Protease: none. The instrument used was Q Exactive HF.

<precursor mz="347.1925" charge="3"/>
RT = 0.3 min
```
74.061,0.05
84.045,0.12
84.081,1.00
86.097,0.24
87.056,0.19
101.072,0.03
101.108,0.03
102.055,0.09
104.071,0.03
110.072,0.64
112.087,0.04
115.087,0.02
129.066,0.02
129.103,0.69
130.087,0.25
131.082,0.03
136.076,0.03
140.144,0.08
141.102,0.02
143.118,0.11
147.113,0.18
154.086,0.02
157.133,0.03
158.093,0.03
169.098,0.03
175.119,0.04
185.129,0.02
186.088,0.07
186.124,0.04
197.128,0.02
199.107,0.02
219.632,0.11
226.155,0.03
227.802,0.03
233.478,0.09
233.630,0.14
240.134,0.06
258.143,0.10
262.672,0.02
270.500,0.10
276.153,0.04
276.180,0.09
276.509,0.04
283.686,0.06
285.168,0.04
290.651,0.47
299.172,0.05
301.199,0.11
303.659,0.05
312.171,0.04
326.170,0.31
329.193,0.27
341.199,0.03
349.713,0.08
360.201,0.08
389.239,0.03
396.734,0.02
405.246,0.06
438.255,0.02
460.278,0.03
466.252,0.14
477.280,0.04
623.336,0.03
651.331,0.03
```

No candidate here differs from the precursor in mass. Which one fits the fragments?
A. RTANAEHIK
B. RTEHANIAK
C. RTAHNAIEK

(C)

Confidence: 0.99
Identified fragments:
m/z 147.113: y1
m/z 74.061: y1 2+
m/z 276.153: y2
m/z 389.239: y3
m/z 460.278: y4
m/z 329.193: b3
m/z 466.252: b4
m/z 233.630: b4 2+
m/z 290.651: b5 2+
m/z 651.331: b6
m/z 326.170: b6 2+
m/z 129.103: y1-H2O
m/z 130.087: y1-NH3
m/z 258.143: y2-H2O
m/z 301.199: a3
m/z 438.255: a4
m/z 623.336: a6
m/z 157.133: internal-AI-CO
m/z 158.093: internal-NA-CO
m/z 185.129: internal-AI
m/z 186.088: internal-NA
m/z 299.172: internal-NAI
m/z 84.045: immonium E-H2O
m/z 84.081: immonium K-NH3
m/z 86.097: immonium L/I
m/z 87.056: immonium N
m/z 101.108: immonium K
m/z 102.055: immonium E
m/z 110.072: immonium H
m/z 112.087: immonium R-NH3